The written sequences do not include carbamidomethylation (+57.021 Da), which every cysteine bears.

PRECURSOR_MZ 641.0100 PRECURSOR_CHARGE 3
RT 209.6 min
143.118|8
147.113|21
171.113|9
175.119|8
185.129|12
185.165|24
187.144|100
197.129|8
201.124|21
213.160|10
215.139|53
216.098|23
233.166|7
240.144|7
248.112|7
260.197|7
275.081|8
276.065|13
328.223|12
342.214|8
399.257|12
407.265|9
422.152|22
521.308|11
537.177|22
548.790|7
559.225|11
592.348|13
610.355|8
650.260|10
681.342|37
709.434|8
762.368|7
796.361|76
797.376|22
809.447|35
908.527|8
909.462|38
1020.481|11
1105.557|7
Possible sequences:
  TLLAR(cit)AVASQLDCNFLK [55%]
  TLLARAVASQ(deam)LDCNFLK [30%]
  TLLARAVASQLDCNFLK as its M+1 isotope [10%]
Protein match: 26S proteasome regulatory subunit 10B (PSMC6, P62333); Location: 181-197; Species: Homo sapiens
Labelled peaks, taking the likeliest candidate:
147.113  y1
260.197  y2
407.265  y3
521.308  y4
681.342  y5
796.361  y6
909.462  y7
215.139  b2
328.223  b3
399.257  b4
1020.481  y8-NH3
197.129  b2-H2O
610.355  b6-NH3
709.434  b7-NH3
187.144  a2
143.118  AV-CO internal
171.113  AV internal
185.129  LA internal
216.098  SQ internal
275.081  CN internal
276.065  DC internal
342.214  LAR(cit) internal
422.152  CNF internal
537.177  DCNF internal

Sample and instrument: Species of origin: Homo sapiens. The sample: material: colon mucosa biopsy (sigmoid); clinical group: healthy control; method: nanoLC C18, Q Exactive Plus, positive DDA, label-free. Protease: trypsin. MS2 fragmentation method: HCD.